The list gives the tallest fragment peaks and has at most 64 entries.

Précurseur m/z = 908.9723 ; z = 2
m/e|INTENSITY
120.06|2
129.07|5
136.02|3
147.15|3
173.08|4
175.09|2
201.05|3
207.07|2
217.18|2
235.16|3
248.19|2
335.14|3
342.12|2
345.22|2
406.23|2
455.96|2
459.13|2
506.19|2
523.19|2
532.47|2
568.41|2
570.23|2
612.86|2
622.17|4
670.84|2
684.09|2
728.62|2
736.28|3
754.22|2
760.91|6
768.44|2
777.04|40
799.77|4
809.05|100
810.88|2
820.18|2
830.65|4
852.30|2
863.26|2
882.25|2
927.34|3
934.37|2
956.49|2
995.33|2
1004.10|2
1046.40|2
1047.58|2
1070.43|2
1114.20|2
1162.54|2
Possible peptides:
1) TVPPM[+15.9949]LDLAQISEASTK: 0.99
Chemical formula: C78H133N19O28S
Calculated monoisotopic mass: 1815.9288 Da
Precursor mass error: +0.7 ppm
Share of listed intensity explained: 51%
Bond coverage: 9 of 16
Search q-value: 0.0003
Protein: Eukaryotic translation initiation factor 3 subunit F-1 (eIF3f1, Q9VN50)
Taxon: Drosophila melanogaster
Neutral mass: 1815.930 Da
Identified fragments:
* 147.15 = y1
* 248.19 = y2
* 335.14 = y3
* 406.23 = y4
* 622.17 = y6
* 934.37 = y9
* 1047.58 = y10
* 1162.54 = y11
* 809.05 = y15++
* 201.05 = b2
* 129.07 = y1-H2O
* 173.08 = a2

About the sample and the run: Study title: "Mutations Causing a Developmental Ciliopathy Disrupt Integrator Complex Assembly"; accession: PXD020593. The study's record names Drosophila melanogaster and Homo sapiens. The sample: strain: S2. The sample was digested using trypsin. Instrument: Orbitrap Fusion. Fragment tolerance: 0.5 m/z.